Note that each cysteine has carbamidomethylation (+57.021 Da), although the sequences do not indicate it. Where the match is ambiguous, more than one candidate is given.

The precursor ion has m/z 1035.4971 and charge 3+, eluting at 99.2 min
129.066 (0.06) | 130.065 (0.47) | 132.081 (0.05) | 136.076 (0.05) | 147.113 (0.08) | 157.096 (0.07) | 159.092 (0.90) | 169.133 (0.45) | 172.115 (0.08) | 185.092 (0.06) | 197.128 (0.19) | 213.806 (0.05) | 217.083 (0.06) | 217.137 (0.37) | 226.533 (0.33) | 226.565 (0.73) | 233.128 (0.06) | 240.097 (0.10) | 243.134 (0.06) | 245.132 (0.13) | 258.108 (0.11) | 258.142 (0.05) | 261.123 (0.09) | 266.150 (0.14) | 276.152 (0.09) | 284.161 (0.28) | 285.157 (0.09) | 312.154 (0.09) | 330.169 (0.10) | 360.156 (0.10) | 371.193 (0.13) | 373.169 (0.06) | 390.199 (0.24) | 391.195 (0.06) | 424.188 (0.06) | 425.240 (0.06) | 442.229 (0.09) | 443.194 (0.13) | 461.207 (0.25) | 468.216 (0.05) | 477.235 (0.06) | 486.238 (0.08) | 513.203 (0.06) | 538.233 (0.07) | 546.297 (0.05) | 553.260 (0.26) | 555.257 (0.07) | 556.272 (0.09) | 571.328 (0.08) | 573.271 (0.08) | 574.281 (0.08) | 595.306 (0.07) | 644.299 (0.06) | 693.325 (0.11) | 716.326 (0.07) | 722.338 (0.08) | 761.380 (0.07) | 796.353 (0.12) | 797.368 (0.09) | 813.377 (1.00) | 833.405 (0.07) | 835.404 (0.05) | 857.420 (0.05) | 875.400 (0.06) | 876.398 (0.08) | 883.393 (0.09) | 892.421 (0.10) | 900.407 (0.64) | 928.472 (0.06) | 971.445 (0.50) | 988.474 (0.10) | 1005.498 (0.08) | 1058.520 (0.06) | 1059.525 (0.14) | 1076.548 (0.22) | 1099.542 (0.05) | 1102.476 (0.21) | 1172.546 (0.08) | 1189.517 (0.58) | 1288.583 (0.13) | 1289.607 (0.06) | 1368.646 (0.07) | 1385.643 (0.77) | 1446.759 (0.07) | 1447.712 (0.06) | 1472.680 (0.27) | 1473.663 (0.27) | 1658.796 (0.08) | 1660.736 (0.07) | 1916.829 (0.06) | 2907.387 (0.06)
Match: MIDTLFNGLAIEQWSPVSMASPYYNEK (prob. 99%)
Mods: none | Chemical formula: C141H210N32O43S2 | Theoretical neutral mass: 3103.4671 Da | Error: +0.8 ppm | Bonds covered: 21 of 26 | Order not fixed by the main ion series: M1-I2, F6-N7, I11-W14
Peak assignments: 813.377 = y_6, 159.092 = imm(W), 1385.643 = y_12, 900.407 = y_7, 1189.517 = y_10, 971.445 = y_8, 169.133 = int(PV-28), 217.137 = a_2, 284.161 = int(SPV), 1472.680 = y_13, 553.260 = y_4, 461.207 = b_4, 390.199 = y_3, 1076.548 = b_10, 1102.476 = y_9, 197.128 = int(PV), 1059.525 = b_10-17, 266.150 = int(SPV-18), 1288.583 = y_11, 245.132 = b_2, 371.193 = int(IEQ), 443.194 = b_4-18, 796.353 = y_6-17, 693.325 = y_12^2, 258.108 = int(EQ), 360.156 = b_3, 892.421 = b_8, 240.097 = int(EQ-18), 988.474 = b_9-17, 442.229 = int(AIEQ), 285.157 = int(NGL), 276.152 = y_2, 556.272 = b_5-18, 883.393 = y_7-17, 261.123 = int(PY), 574.281 = b_5, 573.271 = int(PVSMAS), 147.113 = y_1, 486.238 = int(PVSMA), 1005.498 = b_9, 716.326 = y_5, 157.096 = int(SP-28), 538.233 = int(PYYN), 1058.520 = b_10-18, 875.400 = b_8-17, 185.092 = int(SP), 243.134 = int(IE), 373.169 = y_3-17, 477.235 = int(DTLF), 233.128 = int(PY-28), 217.083 = int(DT), 424.188 = int(PYY), 546.297 = a_5, 835.404 = b_7, 136.076 = imm(Y), 258.142 = y_2-18

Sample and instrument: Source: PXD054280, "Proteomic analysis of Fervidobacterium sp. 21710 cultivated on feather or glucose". Proteins extracted by bead-beating, short SDS-PAGE migration, single band excised, cysteines alkylated, trypsin digestion; peptides analysed on Orbitrap Exploris 480 in data-dependent mode; spectral counting. Sample conditions: organism: Fervidobacterium sp; strain: DSM 21710; genome: CP126500. Protease for the digest: trypsin. Data were collected on Orbitrap Exploris 480.